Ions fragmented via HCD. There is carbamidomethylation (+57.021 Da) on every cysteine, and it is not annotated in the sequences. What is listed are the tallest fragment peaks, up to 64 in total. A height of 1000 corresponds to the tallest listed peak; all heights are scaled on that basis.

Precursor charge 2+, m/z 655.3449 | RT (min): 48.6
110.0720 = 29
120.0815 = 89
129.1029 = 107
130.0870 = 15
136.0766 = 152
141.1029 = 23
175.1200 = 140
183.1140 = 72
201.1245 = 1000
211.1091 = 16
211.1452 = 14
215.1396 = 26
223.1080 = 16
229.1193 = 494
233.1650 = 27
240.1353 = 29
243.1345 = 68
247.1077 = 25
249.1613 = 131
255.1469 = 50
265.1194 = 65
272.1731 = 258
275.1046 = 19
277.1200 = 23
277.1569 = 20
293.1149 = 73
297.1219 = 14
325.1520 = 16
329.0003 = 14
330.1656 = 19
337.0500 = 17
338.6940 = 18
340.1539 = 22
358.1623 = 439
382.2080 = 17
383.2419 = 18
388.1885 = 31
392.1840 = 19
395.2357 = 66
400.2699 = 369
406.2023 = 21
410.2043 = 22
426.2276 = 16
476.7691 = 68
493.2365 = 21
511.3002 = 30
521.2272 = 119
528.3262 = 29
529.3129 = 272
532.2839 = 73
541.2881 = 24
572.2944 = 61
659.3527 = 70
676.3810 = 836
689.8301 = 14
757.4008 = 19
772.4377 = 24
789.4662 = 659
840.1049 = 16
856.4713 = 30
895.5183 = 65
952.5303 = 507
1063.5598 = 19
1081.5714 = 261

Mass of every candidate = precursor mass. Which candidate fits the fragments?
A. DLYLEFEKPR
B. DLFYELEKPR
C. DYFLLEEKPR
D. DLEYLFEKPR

Candidate D.

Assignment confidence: very strong, 99%
Fragment matches: {"Imm-F": 120.0815, "Imm-Y": 136.0766, "y1": 175.1200, "a2": 201.1245, "b2-H2O": 211.1091, "LE-CO internal": 215.1396, "b2": 229.1193, "LE internal": 243.1345, "YL-CO internal": 249.1613, "y2-NH3": 255.1469, "EY-CO internal": 265.1194, "y2": 272.1731, "EY-H2O internal": 275.1046, "FE internal": 277.1200, "YL internal": 277.1569, "EY internal": 293.1149, "a3": 330.1656, "y5^2": 338.6940, "b3-H2O": 340.1539, "b3": 358.1623, "y3-NH3": 383.2419, "LEY-H2O internal": 388.1885, "y6^2": 395.2357, "y3": 400.2699, "LEY internal": 406.2023, "y7^2": 476.7691, "y4-H2O": 511.3002, "b4": 521.2272, "y4": 529.3129, "y8-H2O^2": 532.2839, "y8^2": 541.2881, "y5-NH3": 659.3527, "y5": 676.3810, "y6-NH3": 772.4377, "y6": 789.4662, "y7": 952.5303, "y8-H2O": 1063.5598, "y8": 1081.5714}